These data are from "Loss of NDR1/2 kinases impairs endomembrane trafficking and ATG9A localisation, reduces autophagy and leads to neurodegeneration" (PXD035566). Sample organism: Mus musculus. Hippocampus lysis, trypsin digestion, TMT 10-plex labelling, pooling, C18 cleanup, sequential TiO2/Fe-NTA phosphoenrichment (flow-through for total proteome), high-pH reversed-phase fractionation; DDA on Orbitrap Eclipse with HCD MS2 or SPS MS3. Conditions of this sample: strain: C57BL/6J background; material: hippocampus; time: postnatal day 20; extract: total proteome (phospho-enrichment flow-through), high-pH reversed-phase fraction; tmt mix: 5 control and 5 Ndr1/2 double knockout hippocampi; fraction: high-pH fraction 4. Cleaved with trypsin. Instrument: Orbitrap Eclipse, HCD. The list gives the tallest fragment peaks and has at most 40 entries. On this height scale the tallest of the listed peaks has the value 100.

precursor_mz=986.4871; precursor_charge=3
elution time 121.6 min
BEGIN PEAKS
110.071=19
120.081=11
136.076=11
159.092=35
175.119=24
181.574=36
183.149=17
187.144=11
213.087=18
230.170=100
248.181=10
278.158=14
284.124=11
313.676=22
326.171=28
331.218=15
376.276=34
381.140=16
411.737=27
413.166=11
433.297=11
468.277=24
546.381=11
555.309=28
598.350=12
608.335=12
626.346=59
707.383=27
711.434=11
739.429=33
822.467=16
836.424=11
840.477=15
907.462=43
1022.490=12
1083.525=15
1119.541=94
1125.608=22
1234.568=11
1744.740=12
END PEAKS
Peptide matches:
1. [TMT6plex]-THSAITLGDWSDPLDPDAEAQAVYR | 0.99
Modified residues: a TMT 6/10/11-plex tag on the N-terminus | Calculated mass: 2956.4406 Da | Matched intensity: 80% | Bond coverage: 14 of 24 | Protein match: RasGAP-activating-like protein 1 (Rasal1, Q9Z268) | Location: 707-731 | Species: Mus musculus | Measured neutral mass: 2956.439 Da
Matched peaks: y1 +R = 175.119, y6 = 707.383, y7 +E = 836.424, y8 +A = 907.462, y9 +D = 1022.490, y10 +P = 1119.541, y11 +D = 1234.568, b1 +[TMT6plex]-T = 331.218, b2 +H = 468.277, b3 +S = 555.309, b3(2+) = 278.158, b4 +A = 626.346, b4(2+) = 313.676, b5 +I = 739.429, b6 +T = 840.477, b9 +LGD = 1125.608, b4-H2O = 608.335, b6-H2O = 822.467, b6-H2O(2+) = 411.737, a4 = 598.350, a5 = 711.434, int DP = 213.087, int PDA = 284.124, int DPL = 326.171, int PDAE = 413.166, imm(H) = 110.071, imm(Y) = 136.076, imm(W) = 159.092, intact tag = 230.170